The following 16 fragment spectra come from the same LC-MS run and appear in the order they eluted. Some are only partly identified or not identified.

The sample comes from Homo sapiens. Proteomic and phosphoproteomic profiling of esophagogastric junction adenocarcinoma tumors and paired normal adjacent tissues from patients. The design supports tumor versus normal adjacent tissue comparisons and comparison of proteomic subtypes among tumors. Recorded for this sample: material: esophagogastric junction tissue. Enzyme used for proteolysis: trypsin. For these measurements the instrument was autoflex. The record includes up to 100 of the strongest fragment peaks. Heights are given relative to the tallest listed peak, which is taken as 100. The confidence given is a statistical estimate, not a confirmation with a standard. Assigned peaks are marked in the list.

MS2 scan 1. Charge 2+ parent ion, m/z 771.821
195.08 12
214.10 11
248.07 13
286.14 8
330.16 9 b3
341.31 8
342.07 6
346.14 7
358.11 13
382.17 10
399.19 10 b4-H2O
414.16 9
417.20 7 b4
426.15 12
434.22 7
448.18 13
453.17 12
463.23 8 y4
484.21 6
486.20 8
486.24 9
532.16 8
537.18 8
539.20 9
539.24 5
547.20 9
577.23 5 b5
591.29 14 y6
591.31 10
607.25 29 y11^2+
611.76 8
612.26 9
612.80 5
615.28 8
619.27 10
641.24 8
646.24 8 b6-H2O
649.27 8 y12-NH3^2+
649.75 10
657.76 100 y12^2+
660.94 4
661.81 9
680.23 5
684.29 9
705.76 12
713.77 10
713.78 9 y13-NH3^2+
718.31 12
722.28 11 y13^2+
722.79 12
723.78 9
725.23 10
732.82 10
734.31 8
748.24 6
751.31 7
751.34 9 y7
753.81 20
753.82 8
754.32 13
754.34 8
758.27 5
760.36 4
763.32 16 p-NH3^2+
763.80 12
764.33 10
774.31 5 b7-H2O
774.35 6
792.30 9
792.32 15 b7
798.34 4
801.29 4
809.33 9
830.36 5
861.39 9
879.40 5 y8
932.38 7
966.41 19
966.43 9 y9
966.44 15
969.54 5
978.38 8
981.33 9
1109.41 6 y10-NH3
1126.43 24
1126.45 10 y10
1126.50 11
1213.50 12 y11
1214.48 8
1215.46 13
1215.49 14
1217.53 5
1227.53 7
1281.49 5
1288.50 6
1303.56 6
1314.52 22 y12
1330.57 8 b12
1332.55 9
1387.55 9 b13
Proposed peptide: VETSC(cam)SQC(cam)GAHLGH
Confidence in the match: 0.99
Runners-up: none
Share of listed intensity explained: 33%

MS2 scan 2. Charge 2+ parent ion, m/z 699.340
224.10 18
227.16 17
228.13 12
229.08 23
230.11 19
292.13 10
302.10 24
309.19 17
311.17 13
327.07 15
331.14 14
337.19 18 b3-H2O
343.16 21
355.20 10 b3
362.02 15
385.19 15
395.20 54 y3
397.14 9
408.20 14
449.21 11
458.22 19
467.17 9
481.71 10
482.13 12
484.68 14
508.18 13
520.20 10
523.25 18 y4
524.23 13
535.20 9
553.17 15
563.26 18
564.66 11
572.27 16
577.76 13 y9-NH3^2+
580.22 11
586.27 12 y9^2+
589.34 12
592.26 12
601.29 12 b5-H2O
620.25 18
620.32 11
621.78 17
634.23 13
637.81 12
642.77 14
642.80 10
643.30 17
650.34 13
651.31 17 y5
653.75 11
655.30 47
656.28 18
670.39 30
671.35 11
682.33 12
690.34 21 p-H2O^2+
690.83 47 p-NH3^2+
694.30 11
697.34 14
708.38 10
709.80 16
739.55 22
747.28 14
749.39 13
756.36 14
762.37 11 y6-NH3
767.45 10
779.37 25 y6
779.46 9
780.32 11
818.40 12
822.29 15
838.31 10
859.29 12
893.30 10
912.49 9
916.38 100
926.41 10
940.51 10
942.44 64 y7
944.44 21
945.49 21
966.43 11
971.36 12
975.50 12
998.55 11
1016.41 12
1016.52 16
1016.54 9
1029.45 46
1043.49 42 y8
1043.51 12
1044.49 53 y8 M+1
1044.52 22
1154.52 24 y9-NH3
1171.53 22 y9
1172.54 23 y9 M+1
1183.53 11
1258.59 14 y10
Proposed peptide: (+26)-ISQTYQQQYGR
Confidence in the match: 0.75
Runners-up: none

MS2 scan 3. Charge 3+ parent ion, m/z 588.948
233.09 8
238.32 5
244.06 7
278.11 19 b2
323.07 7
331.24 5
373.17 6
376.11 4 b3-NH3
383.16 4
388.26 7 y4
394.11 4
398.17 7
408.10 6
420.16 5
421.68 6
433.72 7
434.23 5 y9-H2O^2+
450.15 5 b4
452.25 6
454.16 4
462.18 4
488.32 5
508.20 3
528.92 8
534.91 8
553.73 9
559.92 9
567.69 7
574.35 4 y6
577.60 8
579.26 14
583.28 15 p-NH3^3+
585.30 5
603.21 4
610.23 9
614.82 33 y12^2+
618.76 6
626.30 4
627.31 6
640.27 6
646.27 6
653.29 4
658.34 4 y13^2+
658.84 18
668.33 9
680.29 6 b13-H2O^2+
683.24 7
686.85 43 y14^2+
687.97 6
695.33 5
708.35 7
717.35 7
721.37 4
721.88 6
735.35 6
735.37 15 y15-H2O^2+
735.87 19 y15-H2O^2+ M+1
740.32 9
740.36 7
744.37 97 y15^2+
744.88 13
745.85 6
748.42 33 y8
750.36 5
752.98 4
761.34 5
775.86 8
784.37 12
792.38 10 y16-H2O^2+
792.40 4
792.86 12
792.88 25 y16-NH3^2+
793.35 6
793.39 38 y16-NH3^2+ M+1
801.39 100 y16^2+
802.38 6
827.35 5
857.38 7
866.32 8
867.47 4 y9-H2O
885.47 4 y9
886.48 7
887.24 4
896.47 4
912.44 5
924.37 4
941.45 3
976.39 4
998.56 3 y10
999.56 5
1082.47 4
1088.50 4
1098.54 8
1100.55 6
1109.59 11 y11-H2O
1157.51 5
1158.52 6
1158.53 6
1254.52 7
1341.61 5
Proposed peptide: YNN(deam)GSTELHSSSVGLAK
Confidence in the match: 0.99
Runners-up: none
Share of listed intensity explained: 51%

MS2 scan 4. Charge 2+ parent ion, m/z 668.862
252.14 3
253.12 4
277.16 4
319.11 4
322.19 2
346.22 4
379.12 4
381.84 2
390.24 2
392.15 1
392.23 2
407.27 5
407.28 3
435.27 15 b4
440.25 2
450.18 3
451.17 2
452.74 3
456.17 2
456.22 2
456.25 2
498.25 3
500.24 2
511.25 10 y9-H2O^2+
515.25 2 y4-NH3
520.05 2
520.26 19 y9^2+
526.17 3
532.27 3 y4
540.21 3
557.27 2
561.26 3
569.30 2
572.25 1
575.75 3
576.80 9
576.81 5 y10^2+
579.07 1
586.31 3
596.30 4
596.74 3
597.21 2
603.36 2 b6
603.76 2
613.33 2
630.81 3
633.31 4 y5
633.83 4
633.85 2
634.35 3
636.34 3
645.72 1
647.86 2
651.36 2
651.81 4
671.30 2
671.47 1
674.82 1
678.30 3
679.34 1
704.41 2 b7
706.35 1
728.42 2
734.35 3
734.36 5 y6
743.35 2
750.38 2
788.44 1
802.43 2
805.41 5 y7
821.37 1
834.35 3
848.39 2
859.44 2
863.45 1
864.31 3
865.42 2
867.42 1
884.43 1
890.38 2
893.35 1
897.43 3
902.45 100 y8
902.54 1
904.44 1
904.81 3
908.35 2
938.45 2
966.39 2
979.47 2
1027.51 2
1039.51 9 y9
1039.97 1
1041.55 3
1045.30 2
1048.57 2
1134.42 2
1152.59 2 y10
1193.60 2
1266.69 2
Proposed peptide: ALIHPATTLEDR
Confidence in the match: 0.99
Runners-up: none
Share of listed intensity explained: 47%

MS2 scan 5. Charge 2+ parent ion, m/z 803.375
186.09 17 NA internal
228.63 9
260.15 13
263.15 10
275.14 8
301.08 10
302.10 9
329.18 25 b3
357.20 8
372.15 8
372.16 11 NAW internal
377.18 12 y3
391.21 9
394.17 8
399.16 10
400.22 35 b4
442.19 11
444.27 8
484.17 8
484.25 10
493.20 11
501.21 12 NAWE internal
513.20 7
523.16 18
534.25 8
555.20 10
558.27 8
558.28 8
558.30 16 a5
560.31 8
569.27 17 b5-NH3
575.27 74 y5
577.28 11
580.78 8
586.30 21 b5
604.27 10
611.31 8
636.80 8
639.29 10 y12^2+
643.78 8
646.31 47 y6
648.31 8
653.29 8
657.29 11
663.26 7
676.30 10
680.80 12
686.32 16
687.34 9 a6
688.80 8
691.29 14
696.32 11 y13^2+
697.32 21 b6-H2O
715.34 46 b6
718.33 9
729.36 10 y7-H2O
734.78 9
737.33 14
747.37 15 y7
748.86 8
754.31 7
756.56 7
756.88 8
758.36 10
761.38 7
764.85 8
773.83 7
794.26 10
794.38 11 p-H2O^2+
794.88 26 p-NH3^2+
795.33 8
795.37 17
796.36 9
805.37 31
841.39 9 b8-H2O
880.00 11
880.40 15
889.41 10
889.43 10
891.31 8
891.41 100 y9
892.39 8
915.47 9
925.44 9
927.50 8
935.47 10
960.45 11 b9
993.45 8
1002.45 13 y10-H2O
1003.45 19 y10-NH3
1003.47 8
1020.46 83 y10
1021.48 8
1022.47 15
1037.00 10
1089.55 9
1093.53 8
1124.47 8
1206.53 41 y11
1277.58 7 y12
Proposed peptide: TLNAWESGTAPTDSR
Confidence in the match: 0.99
Runners-up: none
Share of listed intensity explained: 51%

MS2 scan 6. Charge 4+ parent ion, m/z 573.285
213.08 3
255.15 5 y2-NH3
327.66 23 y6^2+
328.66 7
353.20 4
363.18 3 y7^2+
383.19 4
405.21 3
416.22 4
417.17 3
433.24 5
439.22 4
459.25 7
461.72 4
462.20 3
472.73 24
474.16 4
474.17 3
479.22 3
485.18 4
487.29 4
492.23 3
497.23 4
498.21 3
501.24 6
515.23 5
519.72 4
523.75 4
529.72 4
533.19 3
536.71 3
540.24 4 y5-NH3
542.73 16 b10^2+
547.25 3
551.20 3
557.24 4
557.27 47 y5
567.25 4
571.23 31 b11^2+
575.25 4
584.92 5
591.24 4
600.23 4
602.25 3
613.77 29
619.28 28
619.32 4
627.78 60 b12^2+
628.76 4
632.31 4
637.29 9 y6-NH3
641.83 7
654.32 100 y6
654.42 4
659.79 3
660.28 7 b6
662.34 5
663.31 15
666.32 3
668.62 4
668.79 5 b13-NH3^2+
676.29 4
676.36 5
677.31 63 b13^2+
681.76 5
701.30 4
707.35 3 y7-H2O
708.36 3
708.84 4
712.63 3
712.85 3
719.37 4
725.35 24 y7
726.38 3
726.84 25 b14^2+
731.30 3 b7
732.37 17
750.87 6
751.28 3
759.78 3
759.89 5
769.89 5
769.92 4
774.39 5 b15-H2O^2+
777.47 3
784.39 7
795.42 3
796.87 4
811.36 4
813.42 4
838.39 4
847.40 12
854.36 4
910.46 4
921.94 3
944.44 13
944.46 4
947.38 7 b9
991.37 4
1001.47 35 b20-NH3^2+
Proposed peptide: SGYHQSASEHGLVVIAPDT(-h2o)SPR
Confidence in the match: 0.35
Runners-up: SGYHQSASEHGLVVIAPD(-h2o)TSPR (confidence 0.30); SGYHQSASEHGLVVIAPDTS(-h2o)PR (confidence 0.25)

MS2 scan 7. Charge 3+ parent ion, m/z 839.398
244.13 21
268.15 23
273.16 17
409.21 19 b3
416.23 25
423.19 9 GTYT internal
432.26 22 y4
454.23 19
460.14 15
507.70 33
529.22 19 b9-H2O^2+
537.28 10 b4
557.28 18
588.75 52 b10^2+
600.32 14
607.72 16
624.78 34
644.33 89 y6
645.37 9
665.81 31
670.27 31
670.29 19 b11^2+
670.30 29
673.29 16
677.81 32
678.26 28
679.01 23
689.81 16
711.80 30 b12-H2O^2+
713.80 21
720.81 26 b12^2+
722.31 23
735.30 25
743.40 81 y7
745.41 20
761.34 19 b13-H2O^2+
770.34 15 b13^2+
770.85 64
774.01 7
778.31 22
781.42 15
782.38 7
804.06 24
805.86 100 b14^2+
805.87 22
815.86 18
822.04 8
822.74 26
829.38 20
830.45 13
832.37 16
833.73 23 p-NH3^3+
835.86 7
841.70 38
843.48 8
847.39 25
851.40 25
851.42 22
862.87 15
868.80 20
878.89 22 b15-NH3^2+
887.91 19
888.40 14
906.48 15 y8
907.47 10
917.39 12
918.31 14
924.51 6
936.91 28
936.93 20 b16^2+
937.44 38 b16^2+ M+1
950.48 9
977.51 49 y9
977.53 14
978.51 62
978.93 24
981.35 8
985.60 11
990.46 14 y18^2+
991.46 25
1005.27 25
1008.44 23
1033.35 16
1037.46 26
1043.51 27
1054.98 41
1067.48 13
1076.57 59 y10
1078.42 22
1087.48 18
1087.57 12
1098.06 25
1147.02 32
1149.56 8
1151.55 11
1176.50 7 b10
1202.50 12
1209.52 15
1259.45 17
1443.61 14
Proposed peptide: (cam)-THIQDNHDGTYTVAYVPDVTGR
Confidence in the match: 0.25
Runners-up: TH(cam)IQDNHDGTYTVAYVPDVTGR (confidence 0.10)

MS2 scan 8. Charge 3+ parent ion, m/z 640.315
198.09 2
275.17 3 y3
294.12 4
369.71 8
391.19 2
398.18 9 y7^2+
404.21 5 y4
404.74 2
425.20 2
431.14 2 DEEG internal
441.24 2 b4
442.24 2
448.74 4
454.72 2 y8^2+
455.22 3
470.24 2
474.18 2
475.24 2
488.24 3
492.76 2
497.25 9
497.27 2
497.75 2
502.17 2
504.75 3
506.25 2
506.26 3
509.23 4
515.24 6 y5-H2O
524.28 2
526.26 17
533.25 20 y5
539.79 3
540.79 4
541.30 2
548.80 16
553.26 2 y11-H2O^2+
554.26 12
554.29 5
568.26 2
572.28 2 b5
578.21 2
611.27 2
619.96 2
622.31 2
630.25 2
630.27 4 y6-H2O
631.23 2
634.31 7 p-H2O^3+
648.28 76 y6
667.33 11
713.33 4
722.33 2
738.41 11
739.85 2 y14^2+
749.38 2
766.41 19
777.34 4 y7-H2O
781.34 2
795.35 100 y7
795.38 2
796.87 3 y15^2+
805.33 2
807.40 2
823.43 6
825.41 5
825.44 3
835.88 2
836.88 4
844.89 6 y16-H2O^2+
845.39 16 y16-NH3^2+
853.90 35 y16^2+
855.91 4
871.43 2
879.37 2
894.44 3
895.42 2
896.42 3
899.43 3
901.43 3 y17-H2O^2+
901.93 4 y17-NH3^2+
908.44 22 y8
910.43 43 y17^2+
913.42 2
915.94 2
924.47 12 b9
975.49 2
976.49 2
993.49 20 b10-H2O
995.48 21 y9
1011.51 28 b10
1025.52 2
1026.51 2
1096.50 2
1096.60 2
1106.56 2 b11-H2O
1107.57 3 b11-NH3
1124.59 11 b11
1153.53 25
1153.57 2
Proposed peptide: VLNNME(-h2o)IGASLFDEEGAK
Confidence in the match: 0.50
Runners-up: VLNNMEIGAS(-h2o)LFDEEGAK (confidence 0.20)

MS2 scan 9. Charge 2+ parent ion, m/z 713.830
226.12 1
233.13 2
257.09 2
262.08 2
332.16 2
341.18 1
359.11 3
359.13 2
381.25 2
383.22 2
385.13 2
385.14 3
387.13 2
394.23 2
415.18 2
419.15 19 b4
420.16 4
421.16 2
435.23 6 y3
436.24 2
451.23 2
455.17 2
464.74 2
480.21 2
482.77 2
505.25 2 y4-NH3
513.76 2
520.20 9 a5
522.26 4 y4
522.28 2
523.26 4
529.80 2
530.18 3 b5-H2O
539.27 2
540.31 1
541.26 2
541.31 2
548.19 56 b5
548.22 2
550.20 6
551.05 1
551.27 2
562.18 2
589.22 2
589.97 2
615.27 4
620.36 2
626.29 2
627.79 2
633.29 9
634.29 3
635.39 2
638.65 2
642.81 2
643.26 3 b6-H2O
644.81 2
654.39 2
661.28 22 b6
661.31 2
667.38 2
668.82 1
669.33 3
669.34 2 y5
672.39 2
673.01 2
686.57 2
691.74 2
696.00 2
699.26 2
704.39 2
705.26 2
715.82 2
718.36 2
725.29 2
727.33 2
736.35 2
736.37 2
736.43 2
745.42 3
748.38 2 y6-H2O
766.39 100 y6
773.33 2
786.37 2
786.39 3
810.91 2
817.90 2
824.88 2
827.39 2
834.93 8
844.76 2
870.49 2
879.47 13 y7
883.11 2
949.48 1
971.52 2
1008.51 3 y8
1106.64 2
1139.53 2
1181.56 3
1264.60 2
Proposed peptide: (+26)-YGGDEIPFSPYR
Confidence in the match: 0.90
Runners-up: none
Share of listed intensity explained: 56%

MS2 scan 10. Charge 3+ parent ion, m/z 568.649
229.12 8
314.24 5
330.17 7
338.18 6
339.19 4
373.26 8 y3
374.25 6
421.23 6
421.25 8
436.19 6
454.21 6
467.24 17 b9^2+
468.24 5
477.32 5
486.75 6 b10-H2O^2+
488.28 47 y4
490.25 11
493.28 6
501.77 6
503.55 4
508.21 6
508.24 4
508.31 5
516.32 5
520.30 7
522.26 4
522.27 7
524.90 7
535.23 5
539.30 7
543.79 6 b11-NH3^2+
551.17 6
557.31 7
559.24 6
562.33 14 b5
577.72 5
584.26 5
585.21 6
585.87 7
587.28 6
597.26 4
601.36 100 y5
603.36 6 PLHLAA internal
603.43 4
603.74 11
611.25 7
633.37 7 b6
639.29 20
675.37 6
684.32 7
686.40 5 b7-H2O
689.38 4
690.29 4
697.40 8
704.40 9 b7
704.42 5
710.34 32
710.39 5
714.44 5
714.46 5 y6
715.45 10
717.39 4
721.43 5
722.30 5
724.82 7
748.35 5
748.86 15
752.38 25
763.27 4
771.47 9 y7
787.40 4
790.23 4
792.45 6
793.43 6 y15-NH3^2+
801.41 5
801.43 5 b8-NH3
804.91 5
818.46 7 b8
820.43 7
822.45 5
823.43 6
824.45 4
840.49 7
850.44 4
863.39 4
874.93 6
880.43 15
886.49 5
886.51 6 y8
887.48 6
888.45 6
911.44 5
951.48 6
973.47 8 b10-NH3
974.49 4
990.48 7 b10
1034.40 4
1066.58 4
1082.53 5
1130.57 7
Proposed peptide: TPLHLAANN(deam)GILDVVR
Confidence in the match: 0.95
Runners-up: none
Share of listed intensity explained: 34%

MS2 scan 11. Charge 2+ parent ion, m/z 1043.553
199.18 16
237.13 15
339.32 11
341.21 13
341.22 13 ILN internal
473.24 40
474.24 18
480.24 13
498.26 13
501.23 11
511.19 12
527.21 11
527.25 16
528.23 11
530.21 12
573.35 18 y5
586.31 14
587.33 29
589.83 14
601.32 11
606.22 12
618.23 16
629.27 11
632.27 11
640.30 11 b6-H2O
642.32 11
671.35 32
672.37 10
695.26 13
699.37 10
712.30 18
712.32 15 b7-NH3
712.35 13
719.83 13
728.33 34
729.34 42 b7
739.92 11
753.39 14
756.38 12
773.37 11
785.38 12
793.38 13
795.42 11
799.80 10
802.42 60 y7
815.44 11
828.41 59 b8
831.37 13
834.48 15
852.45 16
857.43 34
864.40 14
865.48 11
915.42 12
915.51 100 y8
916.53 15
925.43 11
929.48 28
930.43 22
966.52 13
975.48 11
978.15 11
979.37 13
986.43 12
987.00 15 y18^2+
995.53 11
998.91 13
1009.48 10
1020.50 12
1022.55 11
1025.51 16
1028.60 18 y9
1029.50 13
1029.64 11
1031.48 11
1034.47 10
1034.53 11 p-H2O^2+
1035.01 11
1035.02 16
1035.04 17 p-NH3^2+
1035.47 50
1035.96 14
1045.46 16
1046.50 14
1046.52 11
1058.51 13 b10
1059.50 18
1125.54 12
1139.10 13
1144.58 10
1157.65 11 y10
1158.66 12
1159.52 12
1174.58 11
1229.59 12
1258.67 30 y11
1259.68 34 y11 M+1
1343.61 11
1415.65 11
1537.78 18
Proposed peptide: IVENSDAVTEILNN(deam)AELLK
Confidence in the match: 0.40
Runners-up: IVENSDAVTEILN(deam)NAELLK (confidence 0.15)

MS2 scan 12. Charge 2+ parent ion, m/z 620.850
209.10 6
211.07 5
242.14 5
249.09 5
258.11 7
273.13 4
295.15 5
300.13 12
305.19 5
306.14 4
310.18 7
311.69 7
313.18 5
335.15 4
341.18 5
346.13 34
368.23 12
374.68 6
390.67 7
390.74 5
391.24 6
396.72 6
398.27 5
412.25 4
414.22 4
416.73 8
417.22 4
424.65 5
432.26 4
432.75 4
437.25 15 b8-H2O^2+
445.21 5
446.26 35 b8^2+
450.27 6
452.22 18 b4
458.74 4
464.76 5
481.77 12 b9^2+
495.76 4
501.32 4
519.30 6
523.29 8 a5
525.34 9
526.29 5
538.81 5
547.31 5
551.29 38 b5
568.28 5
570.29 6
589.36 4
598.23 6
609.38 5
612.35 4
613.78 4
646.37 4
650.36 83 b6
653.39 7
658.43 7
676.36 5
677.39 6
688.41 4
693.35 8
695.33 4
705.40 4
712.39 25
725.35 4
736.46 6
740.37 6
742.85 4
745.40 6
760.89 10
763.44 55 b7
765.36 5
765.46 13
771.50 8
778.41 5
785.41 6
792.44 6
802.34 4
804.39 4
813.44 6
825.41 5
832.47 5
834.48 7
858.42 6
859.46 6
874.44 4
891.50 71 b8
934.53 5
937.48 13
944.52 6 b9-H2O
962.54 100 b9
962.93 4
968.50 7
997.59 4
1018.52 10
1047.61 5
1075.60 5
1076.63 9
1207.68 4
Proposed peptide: SVQHVVLQALF
Confidence in the match: 0.98
Runners-up: none
Share of listed intensity explained: 44%

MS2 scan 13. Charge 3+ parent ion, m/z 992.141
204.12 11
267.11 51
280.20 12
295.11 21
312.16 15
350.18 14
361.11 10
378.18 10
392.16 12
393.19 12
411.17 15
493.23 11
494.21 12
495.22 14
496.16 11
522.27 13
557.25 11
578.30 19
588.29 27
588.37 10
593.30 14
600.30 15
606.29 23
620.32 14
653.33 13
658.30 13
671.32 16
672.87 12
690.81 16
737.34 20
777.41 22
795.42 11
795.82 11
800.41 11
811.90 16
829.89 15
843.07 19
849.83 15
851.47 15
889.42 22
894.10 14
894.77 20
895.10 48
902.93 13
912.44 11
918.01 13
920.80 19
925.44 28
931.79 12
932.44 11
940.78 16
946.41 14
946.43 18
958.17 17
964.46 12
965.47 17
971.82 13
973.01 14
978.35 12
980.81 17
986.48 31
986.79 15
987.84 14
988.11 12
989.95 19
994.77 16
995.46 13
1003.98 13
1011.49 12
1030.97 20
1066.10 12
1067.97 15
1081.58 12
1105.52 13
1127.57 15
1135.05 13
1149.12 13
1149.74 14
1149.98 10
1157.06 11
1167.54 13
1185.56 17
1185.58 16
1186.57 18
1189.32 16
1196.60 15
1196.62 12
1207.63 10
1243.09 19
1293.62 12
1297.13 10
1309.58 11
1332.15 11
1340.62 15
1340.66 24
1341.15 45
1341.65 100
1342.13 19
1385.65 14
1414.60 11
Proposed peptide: no confident match

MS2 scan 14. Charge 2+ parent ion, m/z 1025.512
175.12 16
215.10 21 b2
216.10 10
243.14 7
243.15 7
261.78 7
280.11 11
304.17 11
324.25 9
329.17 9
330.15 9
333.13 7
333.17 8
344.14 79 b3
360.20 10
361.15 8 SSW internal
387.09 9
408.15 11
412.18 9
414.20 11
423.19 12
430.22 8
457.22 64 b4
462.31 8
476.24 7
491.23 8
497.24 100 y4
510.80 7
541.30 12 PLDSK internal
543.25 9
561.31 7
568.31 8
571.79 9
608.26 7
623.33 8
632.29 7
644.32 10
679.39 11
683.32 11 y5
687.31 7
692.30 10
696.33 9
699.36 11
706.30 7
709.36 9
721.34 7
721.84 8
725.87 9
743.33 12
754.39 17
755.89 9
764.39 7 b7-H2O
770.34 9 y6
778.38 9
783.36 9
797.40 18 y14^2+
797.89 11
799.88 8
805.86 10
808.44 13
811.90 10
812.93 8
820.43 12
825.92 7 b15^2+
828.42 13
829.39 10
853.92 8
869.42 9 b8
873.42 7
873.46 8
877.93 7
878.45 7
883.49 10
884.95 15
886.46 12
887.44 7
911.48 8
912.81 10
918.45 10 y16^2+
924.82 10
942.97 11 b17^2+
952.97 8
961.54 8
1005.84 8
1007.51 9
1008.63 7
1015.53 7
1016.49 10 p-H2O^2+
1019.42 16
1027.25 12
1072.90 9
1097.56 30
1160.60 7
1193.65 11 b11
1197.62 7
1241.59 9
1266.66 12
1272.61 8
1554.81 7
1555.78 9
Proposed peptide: DVEIPLDSKPVSSWPAYF
Confidence in the match: 0.99
Runners-up: none
Share of listed intensity explained: 33%

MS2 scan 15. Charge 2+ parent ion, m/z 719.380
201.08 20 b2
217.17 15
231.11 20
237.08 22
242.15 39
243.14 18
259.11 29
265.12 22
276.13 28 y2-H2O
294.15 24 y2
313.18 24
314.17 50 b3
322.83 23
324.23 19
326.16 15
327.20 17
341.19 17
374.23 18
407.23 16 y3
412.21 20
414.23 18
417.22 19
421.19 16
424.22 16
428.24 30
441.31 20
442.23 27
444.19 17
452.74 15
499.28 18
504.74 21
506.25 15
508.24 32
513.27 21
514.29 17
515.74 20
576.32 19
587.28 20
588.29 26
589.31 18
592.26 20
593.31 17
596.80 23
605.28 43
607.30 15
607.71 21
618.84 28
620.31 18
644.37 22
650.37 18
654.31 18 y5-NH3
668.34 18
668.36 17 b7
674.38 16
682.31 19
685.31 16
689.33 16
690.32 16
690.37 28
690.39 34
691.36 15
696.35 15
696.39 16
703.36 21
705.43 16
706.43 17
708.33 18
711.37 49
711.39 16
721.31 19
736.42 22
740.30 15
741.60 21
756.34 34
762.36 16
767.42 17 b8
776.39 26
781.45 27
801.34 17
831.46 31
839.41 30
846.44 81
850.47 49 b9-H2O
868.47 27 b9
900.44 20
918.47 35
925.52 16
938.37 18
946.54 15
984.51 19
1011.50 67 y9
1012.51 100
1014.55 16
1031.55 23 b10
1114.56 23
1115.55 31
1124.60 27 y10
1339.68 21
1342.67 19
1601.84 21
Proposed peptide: AELLPSGVTYLQF
Confidence in the match: 0.90
Runners-up: none
Share of listed intensity explained: 16%

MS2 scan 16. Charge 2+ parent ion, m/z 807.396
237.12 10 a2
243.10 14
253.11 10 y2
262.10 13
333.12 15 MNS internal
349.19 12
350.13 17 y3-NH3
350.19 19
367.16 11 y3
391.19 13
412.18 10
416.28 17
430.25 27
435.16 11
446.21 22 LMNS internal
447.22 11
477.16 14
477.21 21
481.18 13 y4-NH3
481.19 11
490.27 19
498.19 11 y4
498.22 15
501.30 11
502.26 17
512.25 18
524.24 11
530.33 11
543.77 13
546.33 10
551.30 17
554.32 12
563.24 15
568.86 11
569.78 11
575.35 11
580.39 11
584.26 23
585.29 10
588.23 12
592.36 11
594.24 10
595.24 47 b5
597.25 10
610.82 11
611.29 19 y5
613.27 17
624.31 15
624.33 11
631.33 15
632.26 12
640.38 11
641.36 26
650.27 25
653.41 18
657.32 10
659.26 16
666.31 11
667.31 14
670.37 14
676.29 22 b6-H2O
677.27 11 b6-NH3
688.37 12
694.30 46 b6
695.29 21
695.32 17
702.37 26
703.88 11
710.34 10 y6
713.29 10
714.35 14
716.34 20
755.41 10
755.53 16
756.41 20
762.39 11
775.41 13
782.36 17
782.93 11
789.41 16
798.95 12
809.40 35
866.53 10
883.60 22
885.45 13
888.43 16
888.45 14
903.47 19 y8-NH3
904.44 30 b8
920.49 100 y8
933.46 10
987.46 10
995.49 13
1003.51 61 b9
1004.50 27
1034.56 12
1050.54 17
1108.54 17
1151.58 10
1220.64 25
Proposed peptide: TYNTDVPLVLMNSF
Confidence in the match: 0.99
Runners-up: none
Share of listed intensity explained: 28%